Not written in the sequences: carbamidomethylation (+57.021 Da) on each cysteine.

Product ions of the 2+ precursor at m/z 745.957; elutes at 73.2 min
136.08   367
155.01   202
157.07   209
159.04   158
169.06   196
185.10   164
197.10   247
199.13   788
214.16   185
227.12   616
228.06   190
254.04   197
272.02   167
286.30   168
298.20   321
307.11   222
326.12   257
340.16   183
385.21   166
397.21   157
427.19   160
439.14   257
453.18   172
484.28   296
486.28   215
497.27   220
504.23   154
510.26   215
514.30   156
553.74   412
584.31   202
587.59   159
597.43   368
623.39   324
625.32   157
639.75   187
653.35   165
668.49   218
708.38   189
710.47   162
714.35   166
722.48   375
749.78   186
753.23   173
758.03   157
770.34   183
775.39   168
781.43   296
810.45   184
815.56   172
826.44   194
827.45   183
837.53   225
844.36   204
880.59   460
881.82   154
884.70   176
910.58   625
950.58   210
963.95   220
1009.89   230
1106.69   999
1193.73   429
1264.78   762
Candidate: ILASPVELALVVMK(+8.01)
Confidence: almost certain
Alternative assignments: -
Modified residues: a heavy SILAC label on K14
Formula: C63[13C]6H123N13[15N]2O18S
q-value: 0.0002
From protein: UDP-glucose:glycoprotein glucosyltransferase 1 (UGGT1, Q9NYU2)
Position in protein: 334-347
Species: Homo sapiens
Neutral mass: 1489.899 Da
Order taken from the database: P5-V6
Peak annotations: 155.01 y1 | 199.13 a2 | 227.12 b2 | 286.30 y2 | 298.20 b3 | 385.21 y3 or b4 | 484.28 y4 | 553.74 y10^2 | 597.43 y5 | 668.49 y6 | 710.47 b7 | 781.43 y7 | 910.58 y8 | 1106.69 y10 | 1193.73 y11 | 1264.78 y12

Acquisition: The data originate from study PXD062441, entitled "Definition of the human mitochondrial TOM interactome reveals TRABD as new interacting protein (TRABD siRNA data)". The sample was taken from Homo sapiens. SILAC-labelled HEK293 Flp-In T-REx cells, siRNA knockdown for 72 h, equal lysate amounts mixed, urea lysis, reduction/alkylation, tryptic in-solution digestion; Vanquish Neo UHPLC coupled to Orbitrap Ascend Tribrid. The sample was digested using trypsin. MS/MS on Orbitrap Ascend, fragmentation by HCD. Expect fragment mass errors of up to 0.5 m/z.